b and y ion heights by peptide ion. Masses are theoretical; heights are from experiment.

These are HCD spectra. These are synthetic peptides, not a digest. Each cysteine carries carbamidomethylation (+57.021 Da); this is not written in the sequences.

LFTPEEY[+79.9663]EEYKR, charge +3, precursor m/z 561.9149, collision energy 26
  175.119 40 (y1)
  261.160 220 (b2)
  362.207 80 (b3)
  466.277 20 (y3)
  548.721 30 (y7^2+)
  613.242 50 (y8^2+)
  661.769 999 (y9^2+)
  712.292 729 (y10^2+)
  724.362 10 (y5)
  785.827 90 (y11^2+)
  1096.435 30 (y7)

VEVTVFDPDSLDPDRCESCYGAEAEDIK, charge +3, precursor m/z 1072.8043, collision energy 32
  147.113 120 (y1)
  229.118 999 (b2)
  260.197 350 (y2)
  328.187 230 (b3)
  375.224 100 (y3)
  429.234 270 (b4)
  504.266 70 (y4)
  528.303 50 (b5)
  575.304 140 (y5)
  704.346 60 (y6)
  775.383 30 (y7)
  832.405 90 (y8)
  844.356 40 (y14^2+)
  950.396 500 (y16^2+)
  995.468 30 (y9)
  1007.909 40 (y17^2+)
  1064.452 30 (y18^2+)
  1107.968 150 (y19^2+)
  1155.499 20 (y10)
  1165.481 30 (y20^2+)
  1214.007 709 (y21^2+)
  1242.531 40 (y11)
  1271.521 130 (y22^2+)
  1345.055 260 (y23^2+)
  1394.589 60 (y24^2+)
  1445.113 70 (y25^2+)
  1494.647 20 (y26^2+)
  1687.705 30 (y14)
  1899.785 60 (y16)

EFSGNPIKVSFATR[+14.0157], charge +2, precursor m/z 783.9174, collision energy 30
  189.135 100 (y1)
  277.118 100 (b2)
  361.219 40 (y3)
  364.150 30 (b3)
  516.814 270 (y9^2+)
  535.215 120 (b5)
  573.835 50 (y10^2+)
  595.320 420 (y5)
  602.346 130 (y11^2+)
  645.862 290 (y12^2+)
  694.388 370 (y6)
  719.396 220 (y13^2+)
  822.483 450 (y7)
  935.567 110 (y8)
  972.515 90 (b9)
  1032.620 999 (y9)
  1146.663 40 (y10)
  1203.684 110 (y11)
  1290.716 80 (y12)